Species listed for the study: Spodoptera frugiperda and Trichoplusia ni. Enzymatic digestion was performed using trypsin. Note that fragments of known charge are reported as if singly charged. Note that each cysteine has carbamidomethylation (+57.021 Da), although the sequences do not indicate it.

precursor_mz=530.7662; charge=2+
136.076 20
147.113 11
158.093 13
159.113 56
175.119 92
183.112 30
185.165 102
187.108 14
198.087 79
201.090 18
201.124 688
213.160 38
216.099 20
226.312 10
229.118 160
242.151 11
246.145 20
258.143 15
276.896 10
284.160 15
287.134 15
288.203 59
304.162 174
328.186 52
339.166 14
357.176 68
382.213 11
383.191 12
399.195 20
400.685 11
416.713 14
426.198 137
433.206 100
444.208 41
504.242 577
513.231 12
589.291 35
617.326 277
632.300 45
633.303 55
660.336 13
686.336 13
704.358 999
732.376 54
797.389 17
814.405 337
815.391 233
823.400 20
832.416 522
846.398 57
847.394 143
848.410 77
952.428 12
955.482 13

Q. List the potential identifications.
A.
1. N[Deamidated]LQSIAEER | 0.99

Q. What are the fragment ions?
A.
158.093  y1-17
175.119  y1
198.087  QS-18 internal
201.124  a2
216.099  QS internal
229.118  b2
242.151  LQ internal
287.134  y2-17
304.162  y2
339.166  b3-18
357.176  b3
416.713  y7^2
426.198  b4-18
433.206  y3
444.208  b4
504.242  y4
617.326  y5
704.358  y6
814.405  y7-18
815.391  y7-17
832.416  y7

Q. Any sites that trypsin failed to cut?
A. None.

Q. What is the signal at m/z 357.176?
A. m/z: 357.176 | Ion: b3 | Description: the first 3 residues (NLQ), charge 1+

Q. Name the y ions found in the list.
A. y1, y2, y3, y4, y5, y6 and y7.